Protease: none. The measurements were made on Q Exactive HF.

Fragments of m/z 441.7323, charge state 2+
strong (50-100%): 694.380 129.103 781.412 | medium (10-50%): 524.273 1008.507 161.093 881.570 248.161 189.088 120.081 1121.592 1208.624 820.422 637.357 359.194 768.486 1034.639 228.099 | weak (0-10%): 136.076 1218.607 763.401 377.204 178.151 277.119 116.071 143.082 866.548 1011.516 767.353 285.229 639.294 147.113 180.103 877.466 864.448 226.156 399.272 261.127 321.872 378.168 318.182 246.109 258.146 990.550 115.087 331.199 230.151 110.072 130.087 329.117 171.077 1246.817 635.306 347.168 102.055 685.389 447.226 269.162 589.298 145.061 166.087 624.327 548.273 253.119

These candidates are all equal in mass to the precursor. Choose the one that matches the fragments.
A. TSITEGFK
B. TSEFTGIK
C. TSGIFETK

C
In terms of matched b and y ions, the counts are 4 for A, 4 for B and 11 for C.

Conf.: 99%
Matched peaks:
immonium E 102.06
immonium F 120.08
y1-H2O 129.10
y1-NH3 130.09
internal SG 145.06
y1 147.11
a2 161.09
b2-H2O 171.08
b2 189.09
b3-H2O 228.10
y2-H2O 230.15
b3 246.11
y2 248.16
internal SGI 258.15
internal FE 277.12
internal GIF 318.18
a4 331.20
b4 359.19
y3 377.20
internal FET 378.17
internal GIFE 447.23
y4 524.27
b6 635.31
y5 637.36
y6 694.38
y7-H2O 763.40
y7 781.41